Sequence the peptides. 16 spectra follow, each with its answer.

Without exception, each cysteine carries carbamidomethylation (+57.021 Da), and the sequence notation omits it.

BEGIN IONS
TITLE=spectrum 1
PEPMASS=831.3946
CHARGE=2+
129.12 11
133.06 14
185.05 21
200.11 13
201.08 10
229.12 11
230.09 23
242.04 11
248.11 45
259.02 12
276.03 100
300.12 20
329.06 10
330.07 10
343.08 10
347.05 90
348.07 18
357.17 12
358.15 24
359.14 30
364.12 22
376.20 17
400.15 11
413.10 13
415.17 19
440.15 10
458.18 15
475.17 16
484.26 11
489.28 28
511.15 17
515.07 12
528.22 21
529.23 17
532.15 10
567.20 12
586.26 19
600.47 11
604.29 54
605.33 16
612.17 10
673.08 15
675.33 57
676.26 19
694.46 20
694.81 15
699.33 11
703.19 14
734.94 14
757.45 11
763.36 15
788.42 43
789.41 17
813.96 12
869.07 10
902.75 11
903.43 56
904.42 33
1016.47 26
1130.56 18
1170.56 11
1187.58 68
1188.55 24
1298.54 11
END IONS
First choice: CDAQGNIDIADLQTK (prob. 0.99)
Mods: only the fixed ones
Formula: C67H112N20O27S
Precursor mass error: +1.2 ppm
Protein: Glycine dehydrogenase (decarboxylating) (gcvP, Q10UY1)
Location: 639-653
Residues whose order the peaks leave open: C1-D2, T14-K15
Assigned peaks: b2 at 276.03; b3 at 347.05; y11 at 1187.58; y6 at 675.33; y8 at 903.43; y5 at 604.29; y2 at 248.11; y7 at 788.42; y8 iso1 at 904.42; y3-NH3 at 359.14; y4 at 489.28; y9 at 1016.47; y11 iso1 at 1188.55; y3-H2O at 358.15; y2-H2O at 230.09; y5-H2O at 586.26; y6 iso1 at 676.26; y10 at 1130.56; y7 iso1 at 789.41; y3 at 376.20; b4 at 475.17; y5 iso1 at 605.33; b4-NH3 at 458.18; a1 at 133.06; b5-NH3 at 515.07; y11-NH3 at 1170.56; y1-H2O at 129.12; b3-H2O at 329.06; b5 at 532.15

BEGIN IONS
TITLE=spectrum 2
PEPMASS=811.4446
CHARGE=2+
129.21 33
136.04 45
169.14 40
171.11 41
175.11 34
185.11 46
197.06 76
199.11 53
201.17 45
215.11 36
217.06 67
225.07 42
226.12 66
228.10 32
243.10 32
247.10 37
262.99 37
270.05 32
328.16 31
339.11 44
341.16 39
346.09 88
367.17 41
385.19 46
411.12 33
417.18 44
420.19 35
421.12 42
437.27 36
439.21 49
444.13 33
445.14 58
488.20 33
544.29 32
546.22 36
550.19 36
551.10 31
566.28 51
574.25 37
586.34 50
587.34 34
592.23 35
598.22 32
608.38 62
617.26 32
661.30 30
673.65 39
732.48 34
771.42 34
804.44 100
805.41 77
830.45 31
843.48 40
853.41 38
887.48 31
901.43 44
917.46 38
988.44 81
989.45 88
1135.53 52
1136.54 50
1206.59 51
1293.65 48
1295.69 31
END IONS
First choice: SEEVFILPVGIQYK (prob. 0.99)
Mods: none
Formula: C77H120N16O22
Precursor mass error: -1.0 ppm
Protein: Phospholipid/glycerol acyltransferase (Tery_3697, Q10YB7)
Location: 197-210
Residues whose order the peaks leave open: S1-E2, P8-V9, G10-K14
Assigned peaks: y7 at 804.44; b3 at 346.09; b2 at 217.06; y5 at 608.38; b4 at 445.14; imm. Y at 136.04; y8 at 917.46; b5-H2O at 574.25; y3-H2O at 420.19; b5 at 592.23

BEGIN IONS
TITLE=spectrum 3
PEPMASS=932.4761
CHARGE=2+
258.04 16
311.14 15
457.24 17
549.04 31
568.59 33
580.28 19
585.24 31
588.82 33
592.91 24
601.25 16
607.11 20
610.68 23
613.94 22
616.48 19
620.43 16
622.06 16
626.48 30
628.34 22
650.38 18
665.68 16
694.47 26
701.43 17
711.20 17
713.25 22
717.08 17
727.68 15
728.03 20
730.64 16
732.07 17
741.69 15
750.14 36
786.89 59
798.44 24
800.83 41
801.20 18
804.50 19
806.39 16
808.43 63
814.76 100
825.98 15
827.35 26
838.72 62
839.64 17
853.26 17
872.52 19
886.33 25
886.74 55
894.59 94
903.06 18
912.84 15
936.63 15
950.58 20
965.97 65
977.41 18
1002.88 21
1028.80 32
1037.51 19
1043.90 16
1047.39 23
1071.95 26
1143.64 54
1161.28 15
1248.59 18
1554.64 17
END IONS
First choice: KVLEQNDPNLATSSGYK (prob. 0.90)
Mods: none
Formula: C80H130N22O29
Precursor mass error: +0.1 ppm
Protein: glycerophosphodiester phosphodiesterase (Tery_2777, Q110W5)
Location: 960-976
Residues whose order the peaks leave open: K1-D7, P8-L10, A11-G15, Y16-K17
Assigned peaks: b7 at 827.35; b6-H2O at 694.47; y7 at 713.25; b5-H2O at 580.28; y10 at 1037.51; y12-H2O at 1248.59; b15 at 1554.64

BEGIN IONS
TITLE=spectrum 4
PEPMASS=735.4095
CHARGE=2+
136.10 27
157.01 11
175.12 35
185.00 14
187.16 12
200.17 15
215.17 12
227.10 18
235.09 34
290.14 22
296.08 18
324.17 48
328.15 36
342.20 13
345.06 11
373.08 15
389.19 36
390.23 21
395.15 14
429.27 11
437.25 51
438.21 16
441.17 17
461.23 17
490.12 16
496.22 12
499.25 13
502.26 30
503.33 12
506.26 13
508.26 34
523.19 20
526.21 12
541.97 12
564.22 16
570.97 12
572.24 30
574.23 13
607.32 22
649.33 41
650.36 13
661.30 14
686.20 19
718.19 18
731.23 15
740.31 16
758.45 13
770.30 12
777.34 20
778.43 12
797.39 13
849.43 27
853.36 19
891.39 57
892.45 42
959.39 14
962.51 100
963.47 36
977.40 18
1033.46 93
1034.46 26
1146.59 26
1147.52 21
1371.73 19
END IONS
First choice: [Gln->pyro-Glu]-QLVLAANQFIVDR (prob. 0.99)
Mods: cyclisation to pyroglutamate on the N-terminus
Formula: C67H108N18O19
Precursor mass error: +0.4 ppm
Protein: Glycogen debranching enzyme, putative (Tery_2589, Q111N8)
Location: 327-339
Residues whose order the peaks leave open: Q1-V3
Assigned peaks: y8 at 962.51; y9 at 1033.46; y7 at 891.39; b4 at 437.25; b3 at 324.17; y7 iso1 at 892.45; y5 at 649.33; y3 at 389.19; y8 iso1 at 963.47; y1 at 175.12; b5 at 508.26; y4 at 502.26; y10 at 1146.59; y9 iso1 at 1034.46; y2 at 290.14; y10 iso1 at 1147.52; y6 at 777.34; a3 at 296.08; b4 iso1 at 438.21; y5 iso1 at 650.36; y6 iso1 at 778.43; y4 iso1 at 503.33; y1-H2O at 157.01

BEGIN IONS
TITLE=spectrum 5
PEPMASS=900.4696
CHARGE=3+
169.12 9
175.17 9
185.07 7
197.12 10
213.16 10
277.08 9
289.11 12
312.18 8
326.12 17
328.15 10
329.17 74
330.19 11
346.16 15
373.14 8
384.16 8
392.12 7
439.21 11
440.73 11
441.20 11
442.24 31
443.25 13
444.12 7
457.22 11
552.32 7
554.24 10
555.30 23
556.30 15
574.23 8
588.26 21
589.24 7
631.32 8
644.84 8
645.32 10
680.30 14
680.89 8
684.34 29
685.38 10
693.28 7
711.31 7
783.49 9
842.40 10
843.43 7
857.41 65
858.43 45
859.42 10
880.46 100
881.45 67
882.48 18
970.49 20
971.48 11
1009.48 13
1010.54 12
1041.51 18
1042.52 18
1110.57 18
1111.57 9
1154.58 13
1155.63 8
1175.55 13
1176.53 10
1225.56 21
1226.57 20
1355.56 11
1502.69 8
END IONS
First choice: [Acetyl]-VFGPASQLGVSLFEDTEPVELLPGR (prob. 0.99)
Mods: acetylation on the N-terminus
Formula: C123H191N29O39
Precursor mass error: +0.6 ppm
Protein: Phycobilisome linker polypeptide (Tery_4104, Q10XB2)
Location: 2-26
Residues whose order the peaks leave open: V1-F2, P4-L8, G9-E14, P23-G24
Assigned peaks: y8 at 880.46; y3 at 329.17; y8 iso1 at 881.45; y4 at 442.24; y6 at 684.34; y5 at 555.30; y11 at 1225.56; a10 at 970.49; y11 iso1 at 1226.57; y10 at 1110.57; y19-NH3^2 or y19-H2O^2 at 1041.51; b3 at 346.16; y9 at 1009.48; b2 at 289.11; y8^2 at 440.73; b3-H2O at 328.15; b8 at 842.40; y6 iso1 at 685.38; y1 at 175.17; y7 at 783.49; y10 iso1 at 1111.57; y3-NH3 at 312.18; y7^2 at 392.12; b7-H2O at 711.31

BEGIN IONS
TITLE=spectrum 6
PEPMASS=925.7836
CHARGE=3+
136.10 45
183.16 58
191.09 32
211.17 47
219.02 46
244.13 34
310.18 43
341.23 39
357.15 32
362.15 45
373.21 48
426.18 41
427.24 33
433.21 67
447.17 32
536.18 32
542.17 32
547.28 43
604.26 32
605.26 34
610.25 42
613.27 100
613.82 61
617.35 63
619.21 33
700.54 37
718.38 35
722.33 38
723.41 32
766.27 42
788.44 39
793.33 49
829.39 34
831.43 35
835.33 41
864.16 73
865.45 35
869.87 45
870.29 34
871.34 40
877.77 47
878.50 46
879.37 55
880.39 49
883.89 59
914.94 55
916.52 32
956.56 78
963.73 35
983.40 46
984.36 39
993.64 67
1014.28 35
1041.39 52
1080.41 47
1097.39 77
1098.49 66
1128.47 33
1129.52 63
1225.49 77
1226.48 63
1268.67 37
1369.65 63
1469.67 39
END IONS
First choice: AFFEDM[Oxidation]LNLPLVGSPSYCTALATNK (prob. 0.99)
Mods: oxidation on M6
Formula: C124H191N29O39S2
Precursor mass error: -0.2 ppm
Residues whose order the peaks leave open: A1-F2, F3-D5, M6-L7, N8-L9, P10-V12, G13-S14, A20-L21, T23-K25
Assigned peaks: b9 at 1097.39; y11 at 1225.49; y4 at 433.21; b9 iso1 at 1098.49; y11 iso1 at 1226.48; y6 at 617.35; y13 at 1369.65; y9 at 1041.39; b19^2 or b9-NH3 at 1080.41; b2 at 219.02; y8 at 878.50; y3 at 362.15; imm. Y at 136.10; b5 at 610.25; y7 at 718.38; b7 at 870.29; y10 at 1128.47; a2 at 191.09

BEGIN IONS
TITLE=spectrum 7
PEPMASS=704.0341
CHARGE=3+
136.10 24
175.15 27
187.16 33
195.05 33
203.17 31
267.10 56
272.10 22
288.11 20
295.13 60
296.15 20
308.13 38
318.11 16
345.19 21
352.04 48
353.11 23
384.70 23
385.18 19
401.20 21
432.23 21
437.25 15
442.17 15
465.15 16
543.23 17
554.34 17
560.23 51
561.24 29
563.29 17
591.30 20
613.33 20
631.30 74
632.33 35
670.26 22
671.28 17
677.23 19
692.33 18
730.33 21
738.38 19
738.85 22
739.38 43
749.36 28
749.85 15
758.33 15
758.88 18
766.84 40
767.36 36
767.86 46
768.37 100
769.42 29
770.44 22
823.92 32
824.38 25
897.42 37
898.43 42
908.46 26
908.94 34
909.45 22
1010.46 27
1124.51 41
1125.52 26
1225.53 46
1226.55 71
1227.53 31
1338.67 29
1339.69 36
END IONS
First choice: M[Oxidation]FGLIGHLTNLEHAQSVAR (prob. 0.99)
Mods: oxidation on M1
Formula: C92H148N28O27S
Precursor mass error: +0.7 ppm
Protein: Long-chain acyl-[acyl-carrier-protein] reductase (Tery_2279, Q112R9)
Location: 1-19
Residues whose order the peaks leave open: M1-F2, V17-A18
Assigned peaks: y7 at 768.37; y6 at 631.30; b2 at 295.13; a2 at 267.10; y5 at 560.23; b3 at 352.04; y11 at 1225.53; y10 at 1124.51; y14^2 at 766.84; y8 at 897.42; y6 iso1 at 632.33; y17^2 at 908.94; y15^2 at 823.92; y7 iso1 at 769.42; y12 at 1338.67; y1 at 175.15; y9 at 1010.46; y10 iso1 at 1125.52; y7^2 at 384.70; y12^2 at 670.26; y13^2 at 738.85; y3 at 345.19; y4 at 432.23; y11^2 or y6-H2O at 613.33; y10^2 at 563.29; y5-NH3 at 543.23; b6^2 at 318.11; b4 at 465.15

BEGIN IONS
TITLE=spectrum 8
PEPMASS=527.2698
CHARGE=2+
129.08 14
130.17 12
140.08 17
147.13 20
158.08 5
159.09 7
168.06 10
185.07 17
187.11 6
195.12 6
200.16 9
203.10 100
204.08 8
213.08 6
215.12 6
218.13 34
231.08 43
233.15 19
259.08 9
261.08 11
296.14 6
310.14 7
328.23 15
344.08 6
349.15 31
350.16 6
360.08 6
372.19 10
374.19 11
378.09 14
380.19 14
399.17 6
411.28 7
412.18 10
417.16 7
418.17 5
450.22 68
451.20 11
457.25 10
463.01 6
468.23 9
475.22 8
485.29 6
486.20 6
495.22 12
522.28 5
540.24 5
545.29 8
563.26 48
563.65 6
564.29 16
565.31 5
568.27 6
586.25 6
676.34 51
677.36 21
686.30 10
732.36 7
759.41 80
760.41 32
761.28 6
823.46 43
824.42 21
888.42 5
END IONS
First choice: TEM[Oxidation]LLTMAK (prob. 0.99)
Mods: oxidation on M3
Formula: C44H80N10O15S2
Precursor mass error: +0.4 ppm
Residues whose order the peaks leave open: T1-E2
Assigned peaks: a2 at 203.10; y4 at 450.22; y6 at 676.34; y5 at 563.26; b2 at 231.08; y7 at 823.46; y2 at 218.13; y3 at 349.15; y7 iso1 at 824.42; y6 iso1 at 677.36; y1 at 147.13; b3 at 378.09; y1-H2O at 129.08; y4 iso1 at 451.20; y7^2 at 412.18; y2-H2O at 200.16; y5-H2O at 545.29; b5-H2O at 586.25; b3-H2O at 360.08; b2-H2O at 213.08

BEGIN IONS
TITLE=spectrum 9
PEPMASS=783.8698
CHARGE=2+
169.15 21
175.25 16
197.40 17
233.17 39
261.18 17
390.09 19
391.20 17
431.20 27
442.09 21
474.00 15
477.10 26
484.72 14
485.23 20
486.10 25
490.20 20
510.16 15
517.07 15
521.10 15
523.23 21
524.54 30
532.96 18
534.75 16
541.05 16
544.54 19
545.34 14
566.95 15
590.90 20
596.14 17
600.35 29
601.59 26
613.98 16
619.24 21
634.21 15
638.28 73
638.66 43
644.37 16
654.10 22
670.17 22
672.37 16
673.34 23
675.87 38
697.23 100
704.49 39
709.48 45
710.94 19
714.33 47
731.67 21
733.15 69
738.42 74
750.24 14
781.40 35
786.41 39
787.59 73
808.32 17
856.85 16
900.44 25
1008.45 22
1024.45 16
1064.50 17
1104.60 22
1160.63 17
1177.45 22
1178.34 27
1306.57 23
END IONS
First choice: M[Oxidation]LENYNNQIQQR (prob. 0.99)
Mods: oxidation on M1
Formula: C64H103N21O23S
Precursor mass error: -0.4 ppm
Protein: Aconitate hydratase B (Tery_0664, Q118H1)
Location: 1-12
Residues whose order the peaks leave open: M1-L2, N4-Y5, Q8-I9, Q10-R12
Assigned peaks: a2 at 233.17; y6 at 786.41; b6 at 781.40; y3 at 431.20; b4-H2O at 486.10; y7 at 900.44; y10 at 1306.57; y9 at 1177.45; b3 at 390.09; b2 at 261.18; y5 at 672.37

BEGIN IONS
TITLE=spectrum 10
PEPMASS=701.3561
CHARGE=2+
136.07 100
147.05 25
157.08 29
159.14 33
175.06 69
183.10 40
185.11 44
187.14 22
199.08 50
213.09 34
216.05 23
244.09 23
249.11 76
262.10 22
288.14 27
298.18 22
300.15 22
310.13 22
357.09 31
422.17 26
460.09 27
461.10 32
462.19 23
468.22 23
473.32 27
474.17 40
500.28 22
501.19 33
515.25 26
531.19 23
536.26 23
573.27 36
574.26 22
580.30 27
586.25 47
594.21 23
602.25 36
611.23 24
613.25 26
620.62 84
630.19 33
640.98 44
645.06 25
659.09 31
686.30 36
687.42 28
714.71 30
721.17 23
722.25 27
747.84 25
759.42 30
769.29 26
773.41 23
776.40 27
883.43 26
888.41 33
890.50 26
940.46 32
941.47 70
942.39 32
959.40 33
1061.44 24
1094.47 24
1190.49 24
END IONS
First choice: QDPDLM[Oxidation]LVGEIR (prob. 0.90)
Mods: oxidation on M6
Formula: C59H100N16O21S
Precursor mass error: +0.5 ppm
Protein: Twitching motility protein (Tery_4672, Q10VT4)
Location: 272-283
Residues whose order the peaks leave open: Q1-D2, D4-M6, G9-E10
Assigned peaks: y1 at 175.06; y4 at 474.17; y5 at 573.27; y6 at 686.30; y1-H2O at 157.08; y2 at 288.14; y9 at 1061.44; b2 at 244.09; y9^2 at 531.19; a2 at 216.05

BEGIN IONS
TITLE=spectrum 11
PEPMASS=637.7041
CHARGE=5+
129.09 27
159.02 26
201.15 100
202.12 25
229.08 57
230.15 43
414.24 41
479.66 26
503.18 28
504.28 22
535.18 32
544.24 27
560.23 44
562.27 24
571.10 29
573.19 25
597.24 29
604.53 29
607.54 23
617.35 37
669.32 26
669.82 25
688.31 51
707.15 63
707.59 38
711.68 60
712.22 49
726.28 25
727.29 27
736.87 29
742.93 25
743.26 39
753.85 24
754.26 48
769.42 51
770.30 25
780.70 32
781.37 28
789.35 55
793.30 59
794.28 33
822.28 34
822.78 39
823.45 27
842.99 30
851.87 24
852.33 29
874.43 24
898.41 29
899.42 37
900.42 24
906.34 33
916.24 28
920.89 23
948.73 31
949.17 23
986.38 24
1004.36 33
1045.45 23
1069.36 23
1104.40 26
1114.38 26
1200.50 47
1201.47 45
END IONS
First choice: LDLPNNDREPYTIHYSDHSQGDIQGTAK (prob. 0.90)
Mods: none
Formula: C136H206N40O49
Precursor mass error: -0.5 ppm
Protein: Geranylgeranyl reductase (Tery_1823, Q114J4)
Location: 119-146
Residues whose order the peaks leave open: L1-D2, N5-I13, Y15-H18, S19-Q20, G21-D22, I23-K28
Assigned peaks: a2 at 201.15; b2 at 229.08; y8 at 789.35; y14^2 at 754.26; y15^2 at 822.78; y6 at 617.35; y10 at 1004.36; y25^3 at 948.73; y14^3 or y10^2 at 503.18; y24^3 at 916.24; y1-H2O at 129.09; y26^3 or y10-H2O at 986.38

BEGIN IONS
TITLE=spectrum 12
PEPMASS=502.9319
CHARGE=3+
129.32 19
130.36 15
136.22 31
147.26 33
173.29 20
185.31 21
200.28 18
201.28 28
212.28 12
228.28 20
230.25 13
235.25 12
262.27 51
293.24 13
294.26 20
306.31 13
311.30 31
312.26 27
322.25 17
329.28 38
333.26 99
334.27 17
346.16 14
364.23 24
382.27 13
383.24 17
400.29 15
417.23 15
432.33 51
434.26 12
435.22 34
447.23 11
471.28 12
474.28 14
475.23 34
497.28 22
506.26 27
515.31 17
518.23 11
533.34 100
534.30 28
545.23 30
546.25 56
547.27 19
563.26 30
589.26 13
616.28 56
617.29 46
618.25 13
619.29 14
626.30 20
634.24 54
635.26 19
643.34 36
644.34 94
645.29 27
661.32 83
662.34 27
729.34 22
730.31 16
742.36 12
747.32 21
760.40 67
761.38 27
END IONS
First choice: QAEYAALVQTVADK (prob. 0.99)
Mods: none
Formula: C66H107N17O23
Precursor mass error: +0.9 ppm
Protein: Uncharacterized protein (Tery_0600, Q118N0)
Location: 503-516
Residues whose order the peaks leave open: Q1-A2, Y4-A5
Assigned peaks: y5 at 533.34; y3 at 333.26; y6 at 661.32; y7 at 760.40; b6 at 634.24; y2 at 262.27; y4 at 432.33; b3 at 329.28; y1 at 147.26; imm. Y at 136.22; b5 at 563.26; b5-H2O at 545.23; y5 iso1 at 534.30; y6 iso1 at 662.34; y7 iso1 at 761.38; precursor-H2O^3 at 497.28; b7 at 747.32; b6 iso1 at 635.26; b2 at 200.28; y5-H2O at 515.31; b4-H2O at 474.28

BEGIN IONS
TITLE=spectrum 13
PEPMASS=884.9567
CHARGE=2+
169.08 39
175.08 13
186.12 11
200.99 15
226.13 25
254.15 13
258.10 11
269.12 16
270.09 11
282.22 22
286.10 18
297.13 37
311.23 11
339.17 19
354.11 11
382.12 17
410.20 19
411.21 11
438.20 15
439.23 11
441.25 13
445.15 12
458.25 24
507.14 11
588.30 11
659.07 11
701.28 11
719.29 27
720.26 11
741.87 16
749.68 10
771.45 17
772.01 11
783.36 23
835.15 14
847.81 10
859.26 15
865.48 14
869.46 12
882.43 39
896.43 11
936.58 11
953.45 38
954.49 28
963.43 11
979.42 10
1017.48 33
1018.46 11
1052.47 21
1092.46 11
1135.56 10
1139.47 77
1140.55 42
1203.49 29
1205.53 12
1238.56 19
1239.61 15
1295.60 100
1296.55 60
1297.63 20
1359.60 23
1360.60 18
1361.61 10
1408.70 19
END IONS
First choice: GAPAIGVSVAYGM[Oxidation]YLGAR (prob. 0.90)
Mods: oxidation on M13
Formula: C79H125N21O23S
Precursor mass error: +0.6 ppm
Protein: Methylthioribose-1-phosphate isomerase (mtnA, Q113K5)
Location: 52-69
Residues whose order the peaks leave open: G1-P3, G6-V7, S8-V9, A10-Y11, G12-A17
Assigned peaks: b4 at 297.13; y9 at 1017.48; y11 at 1203.49; b3 at 226.13; y13 at 1359.60; y7 at 783.36; b5 at 410.20; y13 iso1 at 1360.60; y3-NH3 at 286.10; a4 at 269.12; y1 at 175.08; y9 iso1 at 1018.46

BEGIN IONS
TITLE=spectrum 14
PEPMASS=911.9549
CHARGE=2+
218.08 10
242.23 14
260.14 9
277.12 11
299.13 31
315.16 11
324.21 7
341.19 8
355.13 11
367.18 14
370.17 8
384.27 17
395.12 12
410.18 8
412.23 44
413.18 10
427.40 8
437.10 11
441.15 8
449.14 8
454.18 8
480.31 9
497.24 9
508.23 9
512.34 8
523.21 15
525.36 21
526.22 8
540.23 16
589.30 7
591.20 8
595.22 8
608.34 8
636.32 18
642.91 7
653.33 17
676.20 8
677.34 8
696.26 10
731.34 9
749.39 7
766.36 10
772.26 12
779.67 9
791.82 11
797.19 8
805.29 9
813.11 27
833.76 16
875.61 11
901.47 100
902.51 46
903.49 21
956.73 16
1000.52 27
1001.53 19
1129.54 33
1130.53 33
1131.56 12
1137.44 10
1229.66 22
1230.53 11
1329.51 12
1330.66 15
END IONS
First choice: GCFETVEVPIISNTTR (prob. 0.90)
Mods: only the fixed ones
Formula: C78H127N21O27S
Precursor mass error: +1.2 ppm
Protein: Methylthioribulose 1-phosphate dehydratase (Tery_4305, Q10WS4)
Location: 174-189
Residues whose order the peaks leave open: G1-C2, F3-E4, P9-R16
Assigned peaks: y8 at 901.47; y8 iso1 at 902.51; y10 at 1129.54; y9 at 1000.52; y9 iso1 at 1001.53; y12 at 1329.51; b2 at 218.08; b7-H2O at 805.29; b6-H2O at 676.20; b5 at 595.22

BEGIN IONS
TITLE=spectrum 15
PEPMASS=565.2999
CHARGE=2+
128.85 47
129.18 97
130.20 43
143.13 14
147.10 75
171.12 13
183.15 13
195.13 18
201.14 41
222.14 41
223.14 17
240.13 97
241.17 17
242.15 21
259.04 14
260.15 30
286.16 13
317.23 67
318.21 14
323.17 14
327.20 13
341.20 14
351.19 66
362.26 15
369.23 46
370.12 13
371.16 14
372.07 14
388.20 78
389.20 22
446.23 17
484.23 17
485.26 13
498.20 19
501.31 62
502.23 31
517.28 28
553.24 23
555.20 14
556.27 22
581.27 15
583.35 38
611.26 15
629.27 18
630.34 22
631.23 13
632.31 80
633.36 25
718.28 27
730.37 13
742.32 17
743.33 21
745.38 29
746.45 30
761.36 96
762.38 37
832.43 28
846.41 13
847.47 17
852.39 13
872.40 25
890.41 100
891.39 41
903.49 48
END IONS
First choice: [Gln->pyro-Glu]-QKEEMLAGIK (prob. 0.99)
Mods: cyclisation to pyroglutamate on the N-terminus
Formula: C49H84N12O16S
Precursor mass error: +0.3 ppm
Protein: Large ribosomal subunit protein uL10 (rplJ, Q119S8)
Location: 7-16
Residues whose order the peaks leave open: Q1-K2
Assigned peaks: y8 at 890.41; b2 at 240.13; y7 at 761.36; y6 at 632.31; y4 at 388.20; y1 at 147.10; y3 at 317.23; b3-H2O at 351.19; y5 at 501.31; b3 at 369.23; b2-H2O at 222.14; y8 iso1 at 891.39; y7 iso1 at 762.38; y2 at 260.15; y6 iso1 at 633.36; y8-H2O at 872.40; y4 iso1 at 389.20; precursor-H2O^2 at 556.27; y2-H2O at 242.15; y7-H2O at 743.33; b4 at 498.20; b5 at 629.27; b6 at 742.32; b5-H2O at 611.26; y4-NH3 at 371.16; a3 at 341.20; b8-H2O at 852.39; b3 iso1 at 370.12

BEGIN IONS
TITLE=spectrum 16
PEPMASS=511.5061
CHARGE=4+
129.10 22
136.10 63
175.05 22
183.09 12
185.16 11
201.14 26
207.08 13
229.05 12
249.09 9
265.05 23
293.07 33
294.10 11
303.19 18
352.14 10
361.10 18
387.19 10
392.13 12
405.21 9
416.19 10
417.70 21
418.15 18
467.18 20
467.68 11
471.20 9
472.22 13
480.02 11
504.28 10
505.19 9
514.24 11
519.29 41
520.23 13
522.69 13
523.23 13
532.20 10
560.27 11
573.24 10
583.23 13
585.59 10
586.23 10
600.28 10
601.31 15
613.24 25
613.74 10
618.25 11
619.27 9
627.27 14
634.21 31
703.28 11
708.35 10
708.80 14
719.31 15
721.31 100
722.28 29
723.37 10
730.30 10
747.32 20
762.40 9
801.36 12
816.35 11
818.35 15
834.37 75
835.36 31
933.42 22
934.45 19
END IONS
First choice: FKEVNEAYEVLSDSEKR (prob. 0.99)
Mods: none
Formula: C89H139N23O32
Precursor mass error: -0.2 ppm
Protein: Heat shock protein DnaJ-like (Tery_4397, Q10WI9)
Location: 50-66
Residues whose order the peaks leave open: F1-E3, S14-E15
Assigned peaks: y6 at 721.31; y7 at 834.37; imm. Y at 136.10; y4 at 519.29; y5 at 634.21; y7 iso1 at 835.36; y6 iso1 at 722.28; y10^2 at 613.24; y1 at 175.05; y8 at 933.42; y7^2 at 417.70; b6 at 747.32; y8^2 at 467.18; y6^2 at 361.10; y2 at 303.19; a6 at 719.31; b7 at 818.35; y4 iso1 at 520.23; b7-NH3 at 801.36; b5 at 618.25; y6-H2O at 703.28; y7-H2O at 816.35; b4 at 504.28; b3-H2O at 387.19; y9^2 at 532.20; b5-H2O at 600.28; b6-NH3 at 730.30; b3 at 405.21

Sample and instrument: The sample under study is from Trichodesmium erythraeum IMS101. Recorded for this sample: strain: IMS101. The digesting enzyme was trypsin. MS instrument: Orbitrap Fusion. Fragment tolerance: 0.5 m/z.